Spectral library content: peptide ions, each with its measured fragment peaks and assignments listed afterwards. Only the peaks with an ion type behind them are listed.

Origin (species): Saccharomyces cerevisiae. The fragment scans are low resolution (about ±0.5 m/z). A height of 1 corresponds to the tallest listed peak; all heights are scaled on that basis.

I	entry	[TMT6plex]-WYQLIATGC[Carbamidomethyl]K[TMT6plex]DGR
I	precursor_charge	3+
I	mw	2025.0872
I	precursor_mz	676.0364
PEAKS
m=232.10 h=0.14 (y2); m=388.14 h=0.02 (a1); m=416.21 h=0.05 (b1)
m=512.03 h=0.02 (y7²⁺); m=547.52 h=0.03 (y8²⁺); m=579.32 h=0.03 (b2)
m=603.90 h=0.03 (y9²⁺); m=707.33 h=0.07 (b3); m=724.57 h=0.04 (y11²⁺)
m=806.27 h=0.15 (y12²⁺); m=820.45 h=0.10 (b4); m=821.47 h=0.03 (b4 13C)
m=889.13 h=0.02 (b11-H2O²⁺); m=898.42 h=1.00 (b11²⁺); m=921.50 h=0.02 (y6)
m=926.44 h=0.08 (b12²⁺); m=933.48 h=0.04 (b5); m=1004.55 h=0.03 (b6)
m=1022.55 h=0.03 (y7); m=1093.45 h=0.03 (y8)
Confidence in the match: firm, 99%

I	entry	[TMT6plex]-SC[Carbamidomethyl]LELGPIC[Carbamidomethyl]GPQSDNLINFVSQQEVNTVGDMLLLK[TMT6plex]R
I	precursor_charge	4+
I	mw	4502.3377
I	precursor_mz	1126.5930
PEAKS
m=587.95 h=0.05 (y8²⁺); m=719.25 h=0.13 (b4); m=720.29 h=0.06 (b4 13C)
m=745.22 h=0.12 (y11²⁺); m=794.66 h=0.07 (y12²⁺); m=832.43 h=0.32 (b5)
m=833.48 h=0.11 (b5 13C); m=859.15 h=0.15 (y13²⁺); m=889.42 h=0.19 (b6)
m=890.48 h=0.11 (b6 13C); m=923.05 h=0.23 (y14²⁺); m=1030.94 h=0.86 (y25³⁺)
m=1080.05 h=0.22 (y17²⁺); m=1082.64 h=0.51 (y27³⁺); m=1099.52 h=0.37 (b8 or b18²⁺)
m=1154.10 h=0.33 (y18²⁺); m=1173.44 h=0.56 (y29³⁺ or b19²⁺); m=1211.04 h=1.00 (y19²⁺)
m=1222.76 h=0.09 (b20²⁺); m=1316.57 h=0.08 (b10); m=1317.50 h=0.07 (b10 13C)
m=1323.91 h=0.09 (y21²⁺); m=1481.73 h=0.06 (y24²⁺); m=1541.60 h=0.06 (b12)
m=1542.63 h=0.05 (b12 13C); m=1623.16 h=0.12 (y27²⁺)
Confidence in the match: firm, 99%

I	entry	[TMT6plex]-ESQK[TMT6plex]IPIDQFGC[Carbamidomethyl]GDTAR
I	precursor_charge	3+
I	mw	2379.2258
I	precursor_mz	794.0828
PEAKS
m=331.23 h=0.03 (a1); m=347.26 h=0.12 (y3); m=359.18 h=0.04 (b1)
m=466.35 h=0.25 (b4²⁺); m=522.95 h=0.44 (b5²⁺); m=571.43 h=0.04 (b6²⁺)
m=628.18 h=0.14 (b7²⁺); m=685.72 h=1.00 (b8²⁺); m=736.38 h=0.10 (y7)
m=749.67 h=0.12 (b9²⁺); m=823.07 h=0.05 (b10²⁺); m=851.64 h=0.04 (b11²⁺)
m=1011.84 h=0.49 (y16²⁺); m=1017.87 h=0.37 (b14²⁺); m=1044.65 h=0.09 (b5)
m=1068.24 h=0.03 (b15²⁺); m=1126.43 h=0.08 (y10); m=1127.56 h=0.03 (y10 13C)
m=1336.57 h=0.22 (y12); m=1337.58 h=0.09 (y12 13C)
Confidence in the match: firm, 99%

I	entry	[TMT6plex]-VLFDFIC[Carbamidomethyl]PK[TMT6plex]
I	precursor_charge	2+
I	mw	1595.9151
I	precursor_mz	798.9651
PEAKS
m=329.19 h=0.33 (b1); m=376.17 h=0.39 (y1); m=442.25 h=0.32 (b2)
m=473.28 h=0.96 (y2); m=474.27 h=0.37 (y2 13C); m=589.38 h=0.23 (b3)
m=633.31 h=0.54 (y3); m=704.36 h=1.00 (b4); m=746.53 h=0.21 (y4)
m=893.49 h=0.71 (y5); m=964.46 h=0.29 (b6); m=1008.40 h=0.23 (y6)
Confidence in the match: firm, 99%